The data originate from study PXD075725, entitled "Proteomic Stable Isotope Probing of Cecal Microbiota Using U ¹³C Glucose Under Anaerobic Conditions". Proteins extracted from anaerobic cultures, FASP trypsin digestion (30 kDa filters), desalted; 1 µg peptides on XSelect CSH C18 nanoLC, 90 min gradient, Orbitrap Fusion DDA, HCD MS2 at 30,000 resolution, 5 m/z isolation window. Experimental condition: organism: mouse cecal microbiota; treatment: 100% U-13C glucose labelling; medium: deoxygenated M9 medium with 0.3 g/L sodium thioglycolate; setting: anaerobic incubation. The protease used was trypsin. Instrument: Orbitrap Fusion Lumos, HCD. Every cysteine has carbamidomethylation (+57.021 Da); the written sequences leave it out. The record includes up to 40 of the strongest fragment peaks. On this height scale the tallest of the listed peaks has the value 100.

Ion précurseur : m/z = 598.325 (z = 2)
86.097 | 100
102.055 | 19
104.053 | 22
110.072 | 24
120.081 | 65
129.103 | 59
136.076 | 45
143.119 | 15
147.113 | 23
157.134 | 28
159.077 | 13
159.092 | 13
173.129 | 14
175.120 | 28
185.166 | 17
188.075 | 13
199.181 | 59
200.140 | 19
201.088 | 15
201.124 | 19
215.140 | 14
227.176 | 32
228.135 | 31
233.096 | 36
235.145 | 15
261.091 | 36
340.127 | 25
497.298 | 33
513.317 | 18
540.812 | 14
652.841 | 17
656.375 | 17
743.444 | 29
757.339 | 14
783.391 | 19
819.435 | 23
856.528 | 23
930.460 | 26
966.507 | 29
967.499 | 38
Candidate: DSHLNDLILR
P(correct): 99%
Modifications: none
Theoretical neutral mass: 1194.6357 Da
Cleavages seen: 5 of 9
Precursor neutral mass: 1194.635 Da
Order taken from the database: N5-L9
Fragment annotation: 175.12 -> y1; 743.44 -> y6; 856.53 -> y7; 497.30 -> y8(2+); 540.81 -> y9(2+); 340.13 -> b3; 86.10 -> imm. L/I; 110.07 -> imm. H